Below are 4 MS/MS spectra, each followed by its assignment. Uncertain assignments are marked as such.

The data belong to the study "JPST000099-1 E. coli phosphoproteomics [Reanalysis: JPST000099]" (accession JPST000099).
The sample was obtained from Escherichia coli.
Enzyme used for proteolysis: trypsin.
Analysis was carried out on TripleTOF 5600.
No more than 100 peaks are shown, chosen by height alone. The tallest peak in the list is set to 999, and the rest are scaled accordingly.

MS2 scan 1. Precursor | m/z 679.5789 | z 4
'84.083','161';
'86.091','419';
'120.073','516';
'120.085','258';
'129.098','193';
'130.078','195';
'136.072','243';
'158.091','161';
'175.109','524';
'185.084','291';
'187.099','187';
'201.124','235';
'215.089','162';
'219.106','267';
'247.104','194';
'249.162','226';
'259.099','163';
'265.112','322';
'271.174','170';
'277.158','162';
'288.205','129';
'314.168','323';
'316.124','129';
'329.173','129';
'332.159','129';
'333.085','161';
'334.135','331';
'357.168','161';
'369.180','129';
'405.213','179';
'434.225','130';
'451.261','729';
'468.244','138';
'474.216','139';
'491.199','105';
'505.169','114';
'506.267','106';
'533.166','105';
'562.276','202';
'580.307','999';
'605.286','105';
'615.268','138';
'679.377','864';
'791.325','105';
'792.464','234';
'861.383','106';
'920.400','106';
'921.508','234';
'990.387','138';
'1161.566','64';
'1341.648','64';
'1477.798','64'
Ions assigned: y2 +LR at 288.205, y3 +Y at 451.261, y4 +E at 580.307, y6 +LV at 792.464, y7 +E at 921.508, y12 at 1477.798, y1-NH3 at 158.091, y2-NH3 at 271.174, b3-H2O at 332.159, a2 at 175.109
Candidates, best first: {"TTFADVAGC[Carbamidomethyl]DEAKEEVAELVEYLR": "90%"}
Chemical formula: C117H183N29O43S
Bonds covered: 6 of 23
Organism: Escherichia coli

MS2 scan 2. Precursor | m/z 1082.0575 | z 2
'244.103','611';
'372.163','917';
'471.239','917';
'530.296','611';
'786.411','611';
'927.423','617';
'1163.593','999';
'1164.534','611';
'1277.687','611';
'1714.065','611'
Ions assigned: y11 at 1163.593, b3 +GWQ at 372.163, b4 +V at 471.239, internal PAFTL at 530.296
Candidates, best first: {"GWQVPAFTLGGEATDIVVM[Oxidation]R": "60%", "something unlisted": "40%"}

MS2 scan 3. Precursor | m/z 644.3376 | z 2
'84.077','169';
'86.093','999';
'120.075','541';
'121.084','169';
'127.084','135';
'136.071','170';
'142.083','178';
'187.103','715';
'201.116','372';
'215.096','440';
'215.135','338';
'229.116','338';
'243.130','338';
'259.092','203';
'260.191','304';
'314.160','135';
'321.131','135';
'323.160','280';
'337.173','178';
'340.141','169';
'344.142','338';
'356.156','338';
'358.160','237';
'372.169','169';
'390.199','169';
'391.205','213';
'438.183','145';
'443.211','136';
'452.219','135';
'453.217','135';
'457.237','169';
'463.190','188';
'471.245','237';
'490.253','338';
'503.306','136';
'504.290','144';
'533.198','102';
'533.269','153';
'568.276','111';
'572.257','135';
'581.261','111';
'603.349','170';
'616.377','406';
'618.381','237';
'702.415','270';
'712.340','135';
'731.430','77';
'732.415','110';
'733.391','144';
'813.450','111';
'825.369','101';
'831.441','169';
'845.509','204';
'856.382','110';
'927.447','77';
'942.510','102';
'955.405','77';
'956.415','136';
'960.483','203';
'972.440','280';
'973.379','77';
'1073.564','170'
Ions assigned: y4 at 490.253, y6 +VI at 702.415, y7 +E at 831.441, y8 +E at 960.483, y9 +L at 1073.564, b4 at 457.237, y7-H2O at 813.450
Candidates, best first: {"DVLEEVIDDLK": "90%"}
Chemical formula: C56H94N12O22
Bonds covered: 5 of 10
Organism: Escherichia coli

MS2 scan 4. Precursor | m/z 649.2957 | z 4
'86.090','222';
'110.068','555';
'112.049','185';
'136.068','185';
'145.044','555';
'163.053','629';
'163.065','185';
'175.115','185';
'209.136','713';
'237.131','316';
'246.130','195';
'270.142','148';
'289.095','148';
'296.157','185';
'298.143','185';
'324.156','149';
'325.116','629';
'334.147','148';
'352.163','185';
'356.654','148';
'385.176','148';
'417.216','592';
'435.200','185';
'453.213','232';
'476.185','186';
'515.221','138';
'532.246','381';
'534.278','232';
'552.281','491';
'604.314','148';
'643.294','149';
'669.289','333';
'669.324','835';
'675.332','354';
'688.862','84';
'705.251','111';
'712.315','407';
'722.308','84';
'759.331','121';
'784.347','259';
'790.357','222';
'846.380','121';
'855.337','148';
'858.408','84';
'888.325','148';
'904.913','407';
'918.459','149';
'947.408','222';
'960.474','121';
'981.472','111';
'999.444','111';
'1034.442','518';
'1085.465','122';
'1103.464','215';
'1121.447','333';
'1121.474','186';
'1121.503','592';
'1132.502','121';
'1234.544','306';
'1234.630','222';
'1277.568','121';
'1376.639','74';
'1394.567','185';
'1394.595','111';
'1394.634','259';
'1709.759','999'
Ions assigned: y3 +NQR at 417.216, y4 +D at 532.246, y6 +DH at 784.347, y7 +Y at 947.408, y8 +S at 1034.442, y9 +S at 1121.474, y10 +I at 1234.544, y11 +C[Carbamidomethyl] at 1394.567, y4-NH3 at 515.221, y9-H2O at 1103.464
Candidates, best first: {"ELGIRHVDT[Phospho]VC[Carbamidomethyl]ISSYDHDNQR": "85%", "something unlisted": "15%"}
Chemical formula: C104H165N34O40PS
Bonds covered: 8 of 20
Organism: Escherichia coli